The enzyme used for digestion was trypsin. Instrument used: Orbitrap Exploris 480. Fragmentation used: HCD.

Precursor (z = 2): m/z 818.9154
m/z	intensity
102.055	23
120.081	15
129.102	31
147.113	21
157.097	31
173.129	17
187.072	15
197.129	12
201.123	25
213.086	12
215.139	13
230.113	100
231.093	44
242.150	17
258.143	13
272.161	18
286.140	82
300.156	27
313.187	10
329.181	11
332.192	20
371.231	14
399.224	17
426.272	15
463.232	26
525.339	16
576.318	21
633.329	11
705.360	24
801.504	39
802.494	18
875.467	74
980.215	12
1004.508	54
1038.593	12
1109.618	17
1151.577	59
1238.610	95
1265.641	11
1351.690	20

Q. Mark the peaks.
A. [(1238.61, "y11"), (286.14, "b3"), (875.47, "y8"), (1151.58, "y10"), (1004.51, "y9"), (157.10, "b2"), (129.10, "a2"), (300.16, "internal GEL"), (463.23, "y4"), (201.12, "y2-NH3"), (705.36, "y6"), (102.06, "Imm-E"), (576.32, "y5"), (147.11, "y1"), (332.19, "y3"), (1351.69, "y12"), (399.22, "b4"), (187.07, "internal GE"), (120.08, "Imm-F"), (371.23, "a4"), (258.14, "a3"), (633.33, "b6")]

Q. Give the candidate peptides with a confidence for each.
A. VGELSFEGLELMNAK (0.99)

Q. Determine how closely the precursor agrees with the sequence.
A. Theoretical m/z 818.9162; mass error -1.0 ppm.

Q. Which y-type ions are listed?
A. y1, y3, y4, y5, y6, y8, y9, y10, y11 and y12.

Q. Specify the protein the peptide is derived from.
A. Large ribosomal subunit protein bL25 (rplY, A0A414LI98, Bacteroides intestinalis), residues 160 to 174.